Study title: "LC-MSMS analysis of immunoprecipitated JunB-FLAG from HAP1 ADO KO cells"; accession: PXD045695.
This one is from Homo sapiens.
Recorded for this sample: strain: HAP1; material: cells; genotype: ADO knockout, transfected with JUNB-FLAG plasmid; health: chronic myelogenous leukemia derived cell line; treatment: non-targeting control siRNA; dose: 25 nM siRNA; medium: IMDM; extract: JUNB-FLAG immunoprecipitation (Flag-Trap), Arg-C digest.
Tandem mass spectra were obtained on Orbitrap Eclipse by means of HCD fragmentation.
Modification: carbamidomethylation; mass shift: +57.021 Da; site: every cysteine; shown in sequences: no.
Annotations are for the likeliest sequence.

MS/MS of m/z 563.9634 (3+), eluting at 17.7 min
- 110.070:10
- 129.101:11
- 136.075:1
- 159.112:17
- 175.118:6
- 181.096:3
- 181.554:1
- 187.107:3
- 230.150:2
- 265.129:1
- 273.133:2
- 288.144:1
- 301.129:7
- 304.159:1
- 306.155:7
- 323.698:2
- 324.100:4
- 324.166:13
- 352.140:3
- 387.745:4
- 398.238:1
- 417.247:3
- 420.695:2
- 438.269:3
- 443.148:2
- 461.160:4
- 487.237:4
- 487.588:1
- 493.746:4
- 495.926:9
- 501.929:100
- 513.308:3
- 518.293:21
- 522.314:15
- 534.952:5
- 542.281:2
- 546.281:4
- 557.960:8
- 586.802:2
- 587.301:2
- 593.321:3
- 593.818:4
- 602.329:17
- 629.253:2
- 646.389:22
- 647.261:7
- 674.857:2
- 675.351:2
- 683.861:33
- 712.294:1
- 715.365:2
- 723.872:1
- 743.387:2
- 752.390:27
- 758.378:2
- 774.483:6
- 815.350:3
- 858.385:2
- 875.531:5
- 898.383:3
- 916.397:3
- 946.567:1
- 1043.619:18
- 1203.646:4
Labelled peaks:
y1 +R	175.118
y2 +E	304.159
y3 +I	417.247
y4 +T	518.293
y5 +K	646.389
y5 2+	323.698
y6 +K	774.483
y6 2+	387.745
y7 +T	875.531
y7 2+	438.269
y8 +A	946.567
y9 +P	1043.619
y9 2+	522.314
y10 +C	1203.646
y10 2+	602.329
y11 2+ +Y	683.861
y12 2+ +H	752.390
y12 3+	501.929
y13 3+ +V	534.952
b2 +SV	187.107
b3 +H	324.166
b5 +YC	647.261
b7 +PA	815.350
b8 +T	916.397
b10 2+ +KK	586.802
b13 2+ +TIE	758.378
y9-H2O 2+	513.308
y10-H2O 2+	593.321
y10-NH3 2+	593.818
y11-H2O 2+	674.857
y11-NH3 2+	675.351
y12-H2O 2+	743.387
b3-H2O	306.155
b5-H2O	629.253
b8-H2O	898.383
a2	159.112
p-H2O 3+	557.960
internal TK	230.150
internal HY-CO	273.133
internal HY	301.129
internal YC	324.100
internal PATK	398.238
internal HYC	461.160
imm(H)	110.070
imm(Y)	136.075
b10 2+ 13C	587.301
Match: SVHYCPATKKTIER
Conf.: firm, 99%
Modifications: only the fixed ones
Chemical formula: C73H120N22O22S
Bonds covered: 13 of 13
Protein: DNA replication licensing factor MCM3 (MCM3, P25205)
Position in protein: 144-157
Species: Homo sapiens
Stretches of unproven order: none